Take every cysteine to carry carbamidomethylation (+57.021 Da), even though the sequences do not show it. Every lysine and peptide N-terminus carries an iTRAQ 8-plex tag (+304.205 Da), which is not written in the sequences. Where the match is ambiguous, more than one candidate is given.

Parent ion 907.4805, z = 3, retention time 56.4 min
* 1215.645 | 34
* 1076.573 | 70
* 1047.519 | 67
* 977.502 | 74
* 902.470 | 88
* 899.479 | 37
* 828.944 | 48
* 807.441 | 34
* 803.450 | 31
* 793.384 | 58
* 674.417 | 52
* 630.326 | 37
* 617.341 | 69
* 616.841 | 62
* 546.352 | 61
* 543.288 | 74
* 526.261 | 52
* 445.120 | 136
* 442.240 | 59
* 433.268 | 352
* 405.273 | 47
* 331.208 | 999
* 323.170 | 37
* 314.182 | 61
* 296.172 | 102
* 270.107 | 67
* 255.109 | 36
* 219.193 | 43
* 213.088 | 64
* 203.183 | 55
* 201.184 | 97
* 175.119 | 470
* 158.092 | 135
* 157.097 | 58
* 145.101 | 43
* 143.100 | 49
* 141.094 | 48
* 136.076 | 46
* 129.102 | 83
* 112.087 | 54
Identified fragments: 175.119 is y1 +R; 331.208 is y3 +GV; 543.288 is y5 +PD; 630.326 is y6 +S; 793.384 is y7 +Y; 977.502 is y9 +AI; 1076.573 is y10 +V; 616.841 is y11(2+) +R; 433.268 is b1 +Q; 546.352 is b2 +L; 674.417 is b3 +Q; 803.450 is b4 +E; 1047.519 is b6 +ED; 158.092 is y1-17; 314.182 is y3-17; 526.261 is y5-17; 1215.645 is y11-17; 828.944 is y15-17(2+); 899.479 is b13-17(2+); 405.273 is a1; 129.102 is GV-28 internal; 157.097 is GV internal; 213.088 is PD internal; 270.107 is PDG internal; 442.240 is DRGI internal; 112.087 is imm. R-17; 136.076 is imm. Y; 617.341 is y11(2+) M+1
Best match: QLQEEDRGIDRVAIYSPDGVR, probability 0.99
PTMs: only the fixed ones | Formula: C109[13C]7H190N35[15N]O39 | Calculated monoisotopic mass: 2719.4196 Da | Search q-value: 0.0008 | Measured neutral mass: 2719.420 Da | Order not shown by the fragments: E5-D6, R7-D10, A13-I14, P17-D18, G19-V20

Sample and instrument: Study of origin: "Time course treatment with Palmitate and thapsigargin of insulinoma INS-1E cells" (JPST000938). The sample derives from Rattus rattus. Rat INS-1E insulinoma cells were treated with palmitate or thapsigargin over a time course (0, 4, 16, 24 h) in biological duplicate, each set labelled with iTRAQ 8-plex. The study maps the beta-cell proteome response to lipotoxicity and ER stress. Recorded for this sample: material: INS-1E insulinoma cells; strain: INS-1E. The protein sample was treated with trypsin for digestion. The mass spectrometer used was LTQ Orbitrap Velos, with HCD as the fragmentation method.